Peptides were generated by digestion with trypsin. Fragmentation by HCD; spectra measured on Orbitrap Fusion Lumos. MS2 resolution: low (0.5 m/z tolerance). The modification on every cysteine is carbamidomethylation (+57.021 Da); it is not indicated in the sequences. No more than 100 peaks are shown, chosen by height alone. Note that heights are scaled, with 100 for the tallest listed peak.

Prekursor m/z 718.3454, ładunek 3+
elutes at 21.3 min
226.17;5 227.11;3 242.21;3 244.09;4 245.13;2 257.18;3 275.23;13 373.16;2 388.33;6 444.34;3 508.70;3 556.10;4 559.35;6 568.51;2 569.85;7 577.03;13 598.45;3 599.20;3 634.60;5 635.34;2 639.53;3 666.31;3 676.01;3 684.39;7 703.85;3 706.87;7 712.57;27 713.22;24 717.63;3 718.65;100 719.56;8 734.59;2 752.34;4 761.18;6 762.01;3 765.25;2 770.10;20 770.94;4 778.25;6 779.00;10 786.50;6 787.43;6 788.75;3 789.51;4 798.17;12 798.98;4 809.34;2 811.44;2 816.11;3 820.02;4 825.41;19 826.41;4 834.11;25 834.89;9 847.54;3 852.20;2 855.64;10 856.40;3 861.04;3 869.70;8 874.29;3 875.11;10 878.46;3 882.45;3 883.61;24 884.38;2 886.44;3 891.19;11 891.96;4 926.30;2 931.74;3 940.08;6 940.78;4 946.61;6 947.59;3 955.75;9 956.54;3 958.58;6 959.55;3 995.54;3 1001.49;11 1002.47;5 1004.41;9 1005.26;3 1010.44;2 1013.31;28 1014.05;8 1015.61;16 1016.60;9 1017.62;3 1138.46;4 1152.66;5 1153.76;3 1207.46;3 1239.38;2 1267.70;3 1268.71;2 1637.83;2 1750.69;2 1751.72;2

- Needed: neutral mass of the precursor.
  That works out to 2152.014 Da: (m/z − 1.00728) × 3.

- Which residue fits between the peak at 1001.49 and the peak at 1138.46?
  A residue mass of 137.06, that of histidine (H), matches the observed gap of 136.97.

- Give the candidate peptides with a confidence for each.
  KDEADGGNVDHGGDGNQVIKK - 99%

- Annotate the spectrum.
  * 226.17 = b2-H2O+
* 244.09 = b2+
* 257.18 = y2-H2O+
* 275.23 = y2+
* 373.16 = b3+
* 388.33 = y3+
* 444.34 = b4+
* 508.70 = y10++
* 559.35 = b5+
* 569.85 = b11++
* 577.03 = y11++
* 634.60 = y12++
* 703.85 = b15-H2O++
* 712.57 = precursor-H2O+++
* 713.22 = b15++
* 770.10 = b16++
* 786.50 = y7+
* 787.43 = b8+
* 798.17 = y16++
* 834.11 = b17++
* 855.64 = y17++
* 883.61 = b18++
* 886.44 = b9+
* 891.19 = y18++
* 940.08 = b19++
* 955.75 = y19++
* 958.58 = y9+
* 959.55 = y9+ iso1
* 1001.49 = b10+
* 1002.47 = b10+ iso1
* 1004.41 = b20++
* 1013.31 = y20++
* 1015.61 = y10+
* 1016.60 = y10+ iso1
* 1138.46 = b11+
* 1152.66 = y11+
* 1153.76 = y11+ iso1
* 1267.70 = y12+
* 1268.71 = y12+ iso1

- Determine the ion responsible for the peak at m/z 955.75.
  The peak at m/z 955.75 is assigned to y19++, which represents the last 19 residues (EADGGNVDHGGDGNQVIKK), charge 2+.